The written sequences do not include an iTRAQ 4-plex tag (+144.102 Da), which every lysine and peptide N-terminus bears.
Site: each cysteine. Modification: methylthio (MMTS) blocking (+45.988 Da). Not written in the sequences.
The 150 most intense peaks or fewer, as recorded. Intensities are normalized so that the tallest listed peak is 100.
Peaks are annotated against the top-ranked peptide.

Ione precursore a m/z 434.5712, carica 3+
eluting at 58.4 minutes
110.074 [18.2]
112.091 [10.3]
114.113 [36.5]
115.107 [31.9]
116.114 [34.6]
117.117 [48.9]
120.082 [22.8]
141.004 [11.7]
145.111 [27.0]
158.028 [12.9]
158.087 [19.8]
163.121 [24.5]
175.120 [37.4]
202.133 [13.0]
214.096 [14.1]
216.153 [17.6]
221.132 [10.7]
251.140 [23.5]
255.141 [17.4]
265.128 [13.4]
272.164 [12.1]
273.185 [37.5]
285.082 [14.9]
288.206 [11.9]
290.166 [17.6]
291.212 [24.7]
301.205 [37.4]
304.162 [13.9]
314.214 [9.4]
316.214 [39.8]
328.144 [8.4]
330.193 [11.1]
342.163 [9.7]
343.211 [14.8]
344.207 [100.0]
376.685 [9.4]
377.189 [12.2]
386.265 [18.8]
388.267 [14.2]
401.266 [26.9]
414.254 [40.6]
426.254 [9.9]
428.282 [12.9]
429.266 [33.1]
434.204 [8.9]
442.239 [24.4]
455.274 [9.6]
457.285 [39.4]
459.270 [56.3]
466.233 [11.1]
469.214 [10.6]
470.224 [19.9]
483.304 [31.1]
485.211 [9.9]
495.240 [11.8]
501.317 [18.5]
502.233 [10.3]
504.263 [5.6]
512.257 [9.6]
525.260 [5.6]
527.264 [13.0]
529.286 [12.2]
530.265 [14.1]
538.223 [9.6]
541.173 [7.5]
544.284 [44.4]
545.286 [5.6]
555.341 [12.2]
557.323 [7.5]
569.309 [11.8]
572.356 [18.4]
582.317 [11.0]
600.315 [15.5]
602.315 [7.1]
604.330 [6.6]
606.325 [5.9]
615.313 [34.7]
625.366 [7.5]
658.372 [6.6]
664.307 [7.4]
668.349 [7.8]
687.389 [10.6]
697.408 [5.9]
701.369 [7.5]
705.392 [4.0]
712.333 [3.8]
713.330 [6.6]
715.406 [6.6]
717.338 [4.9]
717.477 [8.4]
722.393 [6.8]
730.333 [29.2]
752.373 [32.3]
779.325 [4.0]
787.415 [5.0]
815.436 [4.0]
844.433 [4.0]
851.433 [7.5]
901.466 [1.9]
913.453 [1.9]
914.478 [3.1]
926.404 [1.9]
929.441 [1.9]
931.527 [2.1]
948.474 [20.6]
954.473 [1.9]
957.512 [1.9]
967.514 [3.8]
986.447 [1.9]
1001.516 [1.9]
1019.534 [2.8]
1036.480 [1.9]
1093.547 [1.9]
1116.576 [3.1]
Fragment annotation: 114.113 [reporter ion], 115.107 [reporter ion], 116.114 [reporter ion], 117.117 [reporter ion], 145.111 [tag ion], 175.120 [y1+], 288.206 [y2+], 330.193 [b2+], 401.266 [a3+], 429.266 [b3+], 442.239 [y4-NH3+], 459.270 [y4+], 527.264 [b4-NH3+], 544.284 [b4+], 545.286 [b4+ isotope], 572.356 [y5+], 615.313 [b5+], 687.389 [y6+], 712.333 [b6-H2O+], 713.330 [b6-NH3+]
Shortlist:
* QGVDADINGLR - very high
Modifications: only the fixed ones; Intensity explained: 30%; Bond coverage: 8 of 10; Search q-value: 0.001; Protein: Keratin, type I cytoskeletal 9 (KRT9, P35527); Position in protein: 251-261; Taxon: Homo sapiens; Observed mass: 1300.692 Da

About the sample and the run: Material from Acidithiobacillus ferrooxidans ATCC 53993 was analysed. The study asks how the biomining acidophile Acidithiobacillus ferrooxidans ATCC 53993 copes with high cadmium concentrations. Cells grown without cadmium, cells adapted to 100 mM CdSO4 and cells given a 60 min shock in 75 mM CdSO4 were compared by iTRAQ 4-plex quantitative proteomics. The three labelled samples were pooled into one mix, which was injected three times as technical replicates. Sample conditions: strain: ATCC 53993; material: cells; itraq mix: control (114), adapted to 100 mM CdSO4 (115), 60 min shock in 75 mM CdSO4 (116). Protease used: trypsin. Recorded on TripleTOF 5600.